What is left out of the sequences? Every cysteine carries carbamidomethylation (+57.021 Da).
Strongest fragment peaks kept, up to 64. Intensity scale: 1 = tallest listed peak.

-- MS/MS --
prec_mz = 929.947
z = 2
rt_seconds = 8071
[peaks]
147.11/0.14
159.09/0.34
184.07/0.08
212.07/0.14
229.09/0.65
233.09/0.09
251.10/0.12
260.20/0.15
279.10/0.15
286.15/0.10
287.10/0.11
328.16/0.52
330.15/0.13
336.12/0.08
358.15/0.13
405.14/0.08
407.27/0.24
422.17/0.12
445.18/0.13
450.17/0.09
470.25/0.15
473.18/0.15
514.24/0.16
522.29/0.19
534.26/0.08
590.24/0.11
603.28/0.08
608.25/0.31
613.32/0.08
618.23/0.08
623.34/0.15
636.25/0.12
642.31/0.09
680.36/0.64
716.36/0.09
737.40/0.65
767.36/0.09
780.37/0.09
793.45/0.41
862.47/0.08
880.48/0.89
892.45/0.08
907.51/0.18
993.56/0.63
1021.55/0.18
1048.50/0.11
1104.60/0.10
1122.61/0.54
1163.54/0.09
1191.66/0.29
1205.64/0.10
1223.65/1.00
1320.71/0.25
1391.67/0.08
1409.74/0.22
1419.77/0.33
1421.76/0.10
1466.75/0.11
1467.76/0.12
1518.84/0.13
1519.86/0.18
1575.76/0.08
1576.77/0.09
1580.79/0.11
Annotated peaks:
147.11 y1
159.09 imm(W)
251.10 a2
260.20 y2
279.10 b2
287.10 internal DGGG
336.12 b3
407.27 y3
422.17 a5
450.17 b5
522.29 y4
608.25 a6
618.23 b6-H2O
623.34 y5
636.25 b6
680.36 y6
793.45 y7
862.47 y8-H2O
880.48 y8
993.56 y9
1104.60 y10-H2O
1122.61 y10
1205.64 y11-H2O
1223.65 y11
1409.74 y12
1466.75 y13
1467.76 y13 isotope
1580.79 y15
Candidates:
- YDGGGWTELSLGTDFLK 99%
Modified residues: none | Elemental formula: C85H123N19O28 | Monoisotopic mass: 1857.8785 Da | Source protein: Uncharacterized protein (Bd2534, Q6MK76) | Protein positions: 108-124 | Taxon: Bdellovibrio bacteriovorus | Neutral mass: 1857.879 Da | Stretches of unproven order: Y1-D2
Further peaks fit a co-eluting peptide: NNVWVLGEDAGLVVEGLNGLPGIHSAR [z=3] - b2 229.09, b3 328.16, b4 514.24, y7 737.40, y9 907.51, y10 1021.55, y12 1191.66, y13 1320.71, y14 1419.77, y15 1518.84

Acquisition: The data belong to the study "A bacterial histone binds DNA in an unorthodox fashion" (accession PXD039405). The proteins underwent trypsin digestion. Fragment ions were generated by HCD.